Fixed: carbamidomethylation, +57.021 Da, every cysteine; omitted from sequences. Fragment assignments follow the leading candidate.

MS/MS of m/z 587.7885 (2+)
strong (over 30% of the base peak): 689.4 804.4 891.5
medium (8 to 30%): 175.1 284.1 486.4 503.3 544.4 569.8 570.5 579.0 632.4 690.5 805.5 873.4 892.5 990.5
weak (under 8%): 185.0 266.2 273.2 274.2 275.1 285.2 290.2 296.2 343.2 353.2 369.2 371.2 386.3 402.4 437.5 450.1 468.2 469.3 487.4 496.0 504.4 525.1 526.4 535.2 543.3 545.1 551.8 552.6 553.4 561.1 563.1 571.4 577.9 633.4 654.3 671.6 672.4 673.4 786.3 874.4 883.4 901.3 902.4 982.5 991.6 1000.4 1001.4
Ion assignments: 891.5 is y8, 804.4 is y7, 689.4 is y6, 892.5 is y8 isotope, 486.4 is b5 or y4-NH3, 579.0 is p-H2O++, 503.3 is y4, 990.5 is y9, 544.4 is y10++, 284.1 is b3, 632.4 is y5, 873.4 is y8-H2O or a9, 805.5 is y7 isotope, 690.5 is y6 isotope, 175.1 is y1, 991.6 is y9 isotope, 496.0 is y9++, 468.2 is b5-H2O, 266.2 is b3-H2O, 371.2 is b4, 901.3 is b9, 402.4 is y3, 274.2 is y2, 353.2 is b4-H2O, 1000.4 is b10, 185.0 is b2, 543.3 is b6, 982.5 is b10-H2O, 883.4 is b9-H2O, 654.3 is b7-H2O, 786.3 is y7-H2O, 504.4 is y4 isotope, 633.4 is y5 isotope, 1001.4 is b10 isotope, 469.3 is b5-H2O isotope, 902.4 is b9 isotope
Sequences that fit:
#1 SPVSDGETQVR (99%)
Monoisotopic mass: 1173.5626 Da | Mass error: -0.1 ppm | Cleavages seen: 10 of 10 | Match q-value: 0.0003

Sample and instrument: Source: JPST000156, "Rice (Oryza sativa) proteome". The sample was sourced from Oryza sativa. Enzyme: trypsin. Instrument used: LTQ Orbitrap. Fragments were measured at unit resolution, so match them within 0.5 m/z.